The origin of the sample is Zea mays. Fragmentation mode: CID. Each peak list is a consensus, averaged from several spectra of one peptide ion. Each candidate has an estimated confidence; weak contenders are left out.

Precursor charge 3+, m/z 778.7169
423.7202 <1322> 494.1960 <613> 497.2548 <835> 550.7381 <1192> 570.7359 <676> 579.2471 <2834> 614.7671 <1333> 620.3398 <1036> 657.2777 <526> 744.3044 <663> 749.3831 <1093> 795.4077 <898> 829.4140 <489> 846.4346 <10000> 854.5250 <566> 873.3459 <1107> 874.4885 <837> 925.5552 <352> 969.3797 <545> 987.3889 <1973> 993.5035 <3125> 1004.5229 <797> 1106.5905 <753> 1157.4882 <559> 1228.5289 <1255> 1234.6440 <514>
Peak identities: 620.34 y5; 749.38 y6 +E; 846.43 y7 +P; 423.72 y7^2; 993.50 y8 +F; 497.25 y8^2; 1106.59 y9 +L; 1234.64 y11 +GA; 657.28 b8; 744.30 b9 +S; 873.35 b10 +E; 987.39 b11 +N; 1157.49 b13 +LG; 1228.53 b14 +A; 829.41 y7-17; 969.38 b11-18
Proposed peptide: TPAGTDGGSENLGALFPEGFLQR 0.99
Calculated monoisotopic mass: 2333.1288 Da; Matched intensity: 72%; Residues whose order the peaks leave open: T1-G8, G19-R23